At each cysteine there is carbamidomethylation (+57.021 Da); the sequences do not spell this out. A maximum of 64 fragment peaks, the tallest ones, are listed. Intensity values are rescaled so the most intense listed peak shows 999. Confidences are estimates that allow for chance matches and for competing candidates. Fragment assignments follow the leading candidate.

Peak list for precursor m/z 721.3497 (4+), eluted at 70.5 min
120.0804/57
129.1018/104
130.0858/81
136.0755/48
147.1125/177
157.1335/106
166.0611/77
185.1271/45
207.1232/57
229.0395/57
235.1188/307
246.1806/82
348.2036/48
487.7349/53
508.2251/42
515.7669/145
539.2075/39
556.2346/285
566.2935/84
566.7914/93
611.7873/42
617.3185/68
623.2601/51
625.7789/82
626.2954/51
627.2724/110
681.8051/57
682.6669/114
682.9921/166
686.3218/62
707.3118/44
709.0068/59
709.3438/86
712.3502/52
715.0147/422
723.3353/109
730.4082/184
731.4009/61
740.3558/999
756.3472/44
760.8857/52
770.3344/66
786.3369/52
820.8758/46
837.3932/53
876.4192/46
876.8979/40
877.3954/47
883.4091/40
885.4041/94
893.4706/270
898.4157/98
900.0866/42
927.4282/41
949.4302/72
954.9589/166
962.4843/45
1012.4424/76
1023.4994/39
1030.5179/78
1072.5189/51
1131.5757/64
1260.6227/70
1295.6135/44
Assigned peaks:
ion	m/z
y1 +K	147.1125
y2 +V	246.1806
y5 +NEQ	617.3185
y6 +L	730.4082
y7 +Y	893.4706
y8 +H	1030.5179
y8++	515.7669
y9 +T	1131.5757
y9++	566.2935
y10 +E	1260.6227
y12++ +FI	760.8857
y14++ +CD	898.4157
y15++ +L	954.9589
y16++ +H	1023.4994
y16+++	682.6669
y17+++ +P	715.0147
y22+++	900.0866
b2 +LA	185.1271
b7	740.3558
b9++ +PH	487.7349
b12++ +LCD	681.8051
b15++ +FIE	876.4192
y1-H2O	129.1018
y1-NH3	130.0858
b7-NH3	723.3353
a2	157.1335
int PH-CO	207.1232
int PH	235.1188
int PHL	348.2036
int PHLCD	623.2601
Imm-F	120.0804
Imm-Y	136.0755
y9++ M+1	566.7914
Proposed peptides:
#1 LATDKND[-18.0106]PHLCDFIETHYLNEQVK: 0.30
#2 LATD[-18.0106]KNDPHLCDFIETHYLNEQVK: 0.30
#3 LAT[-18.0106]DKNDPHLCDFIETHYLNEQVK: 0.25
Taxon: Homo sapiens; Observed mass: 2881.370 Da

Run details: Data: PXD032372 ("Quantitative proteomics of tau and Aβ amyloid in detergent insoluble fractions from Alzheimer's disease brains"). Taxonomy: Homo sapiens. Experimental condition: material: frontal cortex; clinical group: Alzheimer's disease. Enzyme: trypsin. Spectra from Orbitrap Eclipse, fragmentation method HCD.